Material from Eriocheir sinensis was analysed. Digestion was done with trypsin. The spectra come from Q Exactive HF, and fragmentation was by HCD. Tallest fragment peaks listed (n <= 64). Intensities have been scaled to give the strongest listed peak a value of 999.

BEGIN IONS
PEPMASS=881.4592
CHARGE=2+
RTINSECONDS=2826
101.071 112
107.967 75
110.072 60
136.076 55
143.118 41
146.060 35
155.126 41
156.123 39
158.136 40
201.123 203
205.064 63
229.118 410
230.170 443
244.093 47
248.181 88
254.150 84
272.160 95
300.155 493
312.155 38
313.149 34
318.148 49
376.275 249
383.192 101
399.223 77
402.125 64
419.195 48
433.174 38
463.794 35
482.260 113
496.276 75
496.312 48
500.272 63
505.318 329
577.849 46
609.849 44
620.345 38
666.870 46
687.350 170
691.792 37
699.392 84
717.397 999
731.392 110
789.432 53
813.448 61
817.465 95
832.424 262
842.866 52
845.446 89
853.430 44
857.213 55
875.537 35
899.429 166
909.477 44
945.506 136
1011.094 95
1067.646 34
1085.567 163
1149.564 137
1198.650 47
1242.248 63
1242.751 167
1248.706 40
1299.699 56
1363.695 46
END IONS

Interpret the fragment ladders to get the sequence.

With m/z 881.4592 and charge 2+, the precursor has a neutral mass of 1760.904 Da.

The y-ion series, read from the C-terminus, with a start of 19.018 (water plus a proton):
y1 376.275: +357.257 = K(+229.16)
y2 505.318: +129.043 = E
y3 620.345: +115.027 = D
y4 717.397: +97.052 = P
y5 832.424: +115.027 = D
y6 945.506: +113.082 = L/I
y8 1149.564: +204.058 = a gap (could be G + M(+15.99), in either order)
y10 1363.695: +214.131 = a gap (could be L/I + T, in either order)
Going from the last y ion to the whole peptide (MH+): 398.22 = an unread stretch

b series read N-terminus first; origin at a proton (1.007):
b2 229.118: +228.111 = a gap (could be D + L/I, or E + V, or M + P, in either order)
b3 300.155: +71.037 = A
b4 399.223: +99.068 = V
b5 500.272: +101.049 = T

Joining the ladders at b 500.272 and y 1149.564: 113.08 = L/I

So far the sequence reads {228.111}AVTL{204.058}LDPDEK[+229.1629], with masses in place of the unread parts. L is written for L/I.

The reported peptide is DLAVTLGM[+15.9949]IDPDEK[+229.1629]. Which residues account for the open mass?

228.111 = DL (calculated 228.111)
204.058 = GM[+15.9949] (calculated 204.057)
Calculated mass 1760.907 Da; observed 1760.904 Da.

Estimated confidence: very strong, 99%
Interpreted peaks: a2+ (201.123); GM[+15.9949] internal (205.064); b2+ (229.118); tag ion (230.170); a3+ (272.160); b3+ (300.155); LGM[+15.9949] internal (318.148); y1+ (376.275); b4+ (399.223); TLGM[+15.9949] internal (419.195); GM[+15.9949]ID internal (433.174); b5-H2O+ (482.260); b5+ (500.272); y2+ (505.318); y3+ (620.345); y4-H2O+ (699.392); y4+ (717.397); y5+ (832.424); y6+ (945.506); y8-CH4SO+ (1085.567); y8+ (1149.564); y9-CH4SO+ (1198.650); y10-CH4SO+ (1299.699); y10+ (1363.695)